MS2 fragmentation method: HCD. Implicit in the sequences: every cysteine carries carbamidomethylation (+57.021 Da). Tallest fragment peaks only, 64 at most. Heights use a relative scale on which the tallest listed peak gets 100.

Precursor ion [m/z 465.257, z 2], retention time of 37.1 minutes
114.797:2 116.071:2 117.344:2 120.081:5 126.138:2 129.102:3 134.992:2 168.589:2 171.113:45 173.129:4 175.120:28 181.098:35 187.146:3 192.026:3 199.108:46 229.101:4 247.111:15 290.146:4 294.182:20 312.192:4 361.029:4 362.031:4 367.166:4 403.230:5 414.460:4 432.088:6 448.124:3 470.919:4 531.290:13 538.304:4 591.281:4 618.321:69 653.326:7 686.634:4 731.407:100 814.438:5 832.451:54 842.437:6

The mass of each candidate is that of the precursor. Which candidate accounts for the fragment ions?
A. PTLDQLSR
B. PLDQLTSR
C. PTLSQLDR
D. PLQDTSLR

Choice C (PTLSQLDR). How many b and y ions does each candidate match? 6 for A, 2 for B, 9 for C and 2 for D.

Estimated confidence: 99%
Assigned peaks: y6 731.407, y5 618.321, y7 832.451, b2 199.108, a2 171.113, b2-H2O 181.098, y1 175.120, b3-H2O 294.182, y4 531.290, y3 403.230, y7-H2O 814.438, b3 312.192, y2 290.146